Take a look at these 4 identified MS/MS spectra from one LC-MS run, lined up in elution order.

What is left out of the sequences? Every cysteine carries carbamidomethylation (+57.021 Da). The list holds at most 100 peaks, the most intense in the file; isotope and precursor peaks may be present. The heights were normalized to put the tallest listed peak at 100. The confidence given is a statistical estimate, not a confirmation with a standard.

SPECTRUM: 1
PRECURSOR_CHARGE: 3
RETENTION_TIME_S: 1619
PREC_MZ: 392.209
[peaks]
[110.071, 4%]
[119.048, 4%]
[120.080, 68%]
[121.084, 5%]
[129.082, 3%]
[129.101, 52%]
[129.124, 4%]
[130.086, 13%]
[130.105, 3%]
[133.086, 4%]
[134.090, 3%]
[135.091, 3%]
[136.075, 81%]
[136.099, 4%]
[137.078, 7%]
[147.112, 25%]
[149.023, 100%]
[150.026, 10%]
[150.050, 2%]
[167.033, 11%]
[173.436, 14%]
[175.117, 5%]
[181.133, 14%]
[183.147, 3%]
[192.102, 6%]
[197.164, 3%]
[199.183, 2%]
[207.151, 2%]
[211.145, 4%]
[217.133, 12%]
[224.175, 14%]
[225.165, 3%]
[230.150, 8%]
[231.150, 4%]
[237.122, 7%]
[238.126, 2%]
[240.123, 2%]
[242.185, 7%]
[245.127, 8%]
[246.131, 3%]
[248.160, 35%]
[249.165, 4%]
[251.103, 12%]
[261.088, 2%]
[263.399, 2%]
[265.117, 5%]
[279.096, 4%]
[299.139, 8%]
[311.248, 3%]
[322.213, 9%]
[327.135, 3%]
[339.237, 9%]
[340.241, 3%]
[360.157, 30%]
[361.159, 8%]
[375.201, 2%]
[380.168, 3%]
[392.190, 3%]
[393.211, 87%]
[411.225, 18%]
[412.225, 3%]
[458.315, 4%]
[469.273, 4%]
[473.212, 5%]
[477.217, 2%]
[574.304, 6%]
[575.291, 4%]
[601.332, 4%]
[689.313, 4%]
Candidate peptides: {"KLPFDYYTK": "very strong"}
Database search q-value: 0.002 | Organism: Fusobacterium nucleatum
Annotated peaks: y1 = 147.112, y2 = 248.160, y3 = 411.225, y5 = 689.313, b2 = 242.185, b3 = 339.237, b5 = 601.332, y1-H2O = 129.101, y1-NH3 = 130.086, y2-H2O = 230.150, y3-H2O = 393.211, b2-H2O = 224.175, b3-NH3 = 322.213, b4-NH3 = 469.273, a3 = 311.248, internal LP-CO = 183.147, internal LP = 211.145, internal PF-CO = 217.133, internal YT-CO = 237.122, internal PF = 245.127, internal DY-CO = 251.103, internal YT = 265.117, internal DY = 279.096, internal YY-CO = 299.139, internal YY = 327.135, internal PFD = 360.157, immonium F = 120.080, immonium Y = 136.075, immonium F iso1 = 121.084, y1-H2O iso1 = 130.105, immonium Y iso1 = 137.078, internal YT-CO iso1 = 238.126, internal PF iso1 = 246.131, y2 iso1 = 249.165, b3 iso1 = 340.241, internal PFD iso1 = 361.159, y3 iso1 = 412.225

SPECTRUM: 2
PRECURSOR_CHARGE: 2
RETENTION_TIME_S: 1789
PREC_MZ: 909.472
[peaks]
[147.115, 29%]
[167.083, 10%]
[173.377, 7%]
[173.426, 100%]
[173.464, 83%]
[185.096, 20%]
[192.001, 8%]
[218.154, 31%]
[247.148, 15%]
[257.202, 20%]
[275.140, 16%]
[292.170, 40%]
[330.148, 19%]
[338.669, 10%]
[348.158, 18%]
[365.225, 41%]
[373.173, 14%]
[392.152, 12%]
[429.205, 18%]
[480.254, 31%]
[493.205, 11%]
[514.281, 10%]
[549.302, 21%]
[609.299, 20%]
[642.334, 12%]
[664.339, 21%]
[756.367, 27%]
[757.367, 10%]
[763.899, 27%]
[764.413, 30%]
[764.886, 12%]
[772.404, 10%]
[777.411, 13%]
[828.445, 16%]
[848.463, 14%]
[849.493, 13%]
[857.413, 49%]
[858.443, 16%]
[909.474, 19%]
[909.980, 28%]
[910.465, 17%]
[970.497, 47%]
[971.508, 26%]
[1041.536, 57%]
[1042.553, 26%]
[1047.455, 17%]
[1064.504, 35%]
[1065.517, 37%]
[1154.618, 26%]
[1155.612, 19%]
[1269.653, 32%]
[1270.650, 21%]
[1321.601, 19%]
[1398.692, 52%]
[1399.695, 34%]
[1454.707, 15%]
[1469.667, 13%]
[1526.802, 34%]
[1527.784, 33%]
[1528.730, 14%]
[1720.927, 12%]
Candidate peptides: {"YKKEDLALTFEDFAK": "very strong"}
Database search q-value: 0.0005 | Organism: Fusobacterium nucleatum
Annotated peaks: y1 = 147.115, y2 = 218.154, y3 = 365.225, y4 = 480.254, y5 = 609.299, y6 = 756.367, y7 = 857.413, y7^2 = 429.205, y8 = 970.497, y9 = 1041.536, y10 = 1154.618, y11 = 1269.653, y12 = 1398.692, y13 = 1526.802, y13^2 = 763.899, b2 = 292.170, b4 = 549.302, b5 = 664.339, b6 = 777.411, b7 = 848.463, b2-NH3 = 275.140, internal KK = 257.202, internal FED = 392.152, y6 iso1 = 757.367, y8 iso1 = 971.508, y10 iso1 = 1155.612, y11 iso1 = 1270.650, y12 iso1 = 1399.695

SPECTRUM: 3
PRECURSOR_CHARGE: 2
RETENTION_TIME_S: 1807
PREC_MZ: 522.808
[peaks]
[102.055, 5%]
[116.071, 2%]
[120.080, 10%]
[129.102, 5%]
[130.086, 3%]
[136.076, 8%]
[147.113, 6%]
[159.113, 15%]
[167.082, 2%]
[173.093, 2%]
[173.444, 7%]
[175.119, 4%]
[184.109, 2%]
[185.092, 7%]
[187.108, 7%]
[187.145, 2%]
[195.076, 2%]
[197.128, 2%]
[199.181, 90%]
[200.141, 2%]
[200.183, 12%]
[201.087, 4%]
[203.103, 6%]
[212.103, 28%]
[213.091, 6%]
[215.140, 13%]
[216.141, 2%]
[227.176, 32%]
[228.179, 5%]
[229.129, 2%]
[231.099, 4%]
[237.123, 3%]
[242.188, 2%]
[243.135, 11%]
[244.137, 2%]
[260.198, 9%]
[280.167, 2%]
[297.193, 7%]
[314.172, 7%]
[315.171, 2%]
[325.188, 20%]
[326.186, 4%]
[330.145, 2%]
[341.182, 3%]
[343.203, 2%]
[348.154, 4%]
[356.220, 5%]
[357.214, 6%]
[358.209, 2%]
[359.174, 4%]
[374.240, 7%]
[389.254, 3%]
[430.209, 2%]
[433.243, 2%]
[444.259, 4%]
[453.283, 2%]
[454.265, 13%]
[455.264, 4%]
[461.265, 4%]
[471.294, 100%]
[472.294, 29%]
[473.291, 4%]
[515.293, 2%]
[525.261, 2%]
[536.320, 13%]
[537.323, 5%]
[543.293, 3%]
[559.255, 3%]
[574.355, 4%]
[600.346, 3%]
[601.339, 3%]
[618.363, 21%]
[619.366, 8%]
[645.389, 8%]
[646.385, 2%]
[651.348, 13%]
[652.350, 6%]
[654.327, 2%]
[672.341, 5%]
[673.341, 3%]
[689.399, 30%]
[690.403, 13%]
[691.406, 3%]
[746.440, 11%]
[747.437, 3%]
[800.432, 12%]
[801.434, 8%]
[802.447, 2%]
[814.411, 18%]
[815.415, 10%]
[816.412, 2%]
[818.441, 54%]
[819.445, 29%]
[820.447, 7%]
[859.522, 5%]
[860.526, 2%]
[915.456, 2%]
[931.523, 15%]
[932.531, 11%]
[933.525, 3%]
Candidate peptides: {"ILEAFPNIK": "very strong"}
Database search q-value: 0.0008 | Organism: Fusobacterium nucleatum
Annotated peaks: y1 = 147.113, y2 = 260.198, y3 = 374.240, y4 = 471.294, y5 = 618.363, y6 = 689.399, y7 = 818.441, y8 = 931.523, b2 = 227.176, b3 = 356.220, y1-H2O = 129.102, y1-NH3 = 130.086, y2-H2O = 242.188, y3-NH3 = 357.214, y4-H2O = 453.283, y4-NH3 = 454.265, y5-NH3 = 601.339, y7-H2O = 800.432, a2 = 199.181, internal EA-CO = 173.093, internal PN-CO = 184.109, internal EA = 201.087, internal PN = 212.103, internal LE-CO = 215.140, internal LE = 243.135, internal LEA = 314.172, internal PNI = 325.188, internal EAF-H2O = 330.145, internal EAF = 348.154, internal FPN = 359.174, internal AFPN = 430.209, immonium E = 102.055, immonium F = 120.080, a2 iso1 = 200.183, internal LE-CO iso1 = 216.141, b2 iso1 = 228.179, internal LE iso1 = 244.137, y4-NH3 iso1 = 455.264, y4 iso1 = 472.294, y5 iso1 = 619.366, y6 iso1 = 690.403, y6 iso2 = 691.406, y7-H2O iso1 = 801.434, y7 iso1 = 819.445, y7 iso2 = 820.447, y8 iso1 = 932.531

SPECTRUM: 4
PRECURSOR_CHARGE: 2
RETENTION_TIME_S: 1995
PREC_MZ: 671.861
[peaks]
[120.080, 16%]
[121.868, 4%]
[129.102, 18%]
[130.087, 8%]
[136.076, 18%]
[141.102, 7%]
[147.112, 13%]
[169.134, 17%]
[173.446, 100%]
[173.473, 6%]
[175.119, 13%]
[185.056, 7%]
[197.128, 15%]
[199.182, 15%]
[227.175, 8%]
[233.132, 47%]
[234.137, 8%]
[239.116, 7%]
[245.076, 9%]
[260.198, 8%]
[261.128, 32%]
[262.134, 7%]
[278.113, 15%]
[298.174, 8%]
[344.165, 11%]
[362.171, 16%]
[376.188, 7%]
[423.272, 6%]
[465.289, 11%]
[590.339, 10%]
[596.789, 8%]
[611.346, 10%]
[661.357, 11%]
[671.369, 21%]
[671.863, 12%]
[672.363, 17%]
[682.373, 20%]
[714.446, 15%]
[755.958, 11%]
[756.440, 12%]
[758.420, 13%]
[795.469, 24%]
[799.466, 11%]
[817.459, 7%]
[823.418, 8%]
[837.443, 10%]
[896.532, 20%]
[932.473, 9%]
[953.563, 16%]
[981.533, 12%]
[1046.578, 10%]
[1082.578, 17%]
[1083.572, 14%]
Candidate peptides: {"M(ox)LTWLASTYIK": "very strong"}
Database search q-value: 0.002 | Organism: Fusobacterium nucleatum
Annotated peaks: y1 = 147.112, y2 = 260.198, y5 = 611.346, y6 = 682.373, y7 = 795.469, y8 = 981.533, y9 = 1082.578, b2 = 261.128, b3 = 362.171, y1-H2O = 129.102, y1-NH3 = 130.087, b2-CH4SO = 197.128, b3-CH4SO = 298.174, b3-H2O = 344.165, a2 = 233.132, immonium Y = 136.076, a2 iso1 = 234.137, b2 iso1 = 262.134, y9 iso1 = 1083.572

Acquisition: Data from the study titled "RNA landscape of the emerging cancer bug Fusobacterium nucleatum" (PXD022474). organism=Fusobacterium nucleatum subsp. nucleatum ATCC 23726. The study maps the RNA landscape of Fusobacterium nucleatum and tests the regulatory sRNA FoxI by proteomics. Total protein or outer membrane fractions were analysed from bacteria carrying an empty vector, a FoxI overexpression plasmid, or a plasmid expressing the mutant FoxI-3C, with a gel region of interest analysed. Sample details: strain: ATCC 23726. The digest was prepared with trypsin. MS2 spectra: HCD, acquired on Orbitrap Fusion.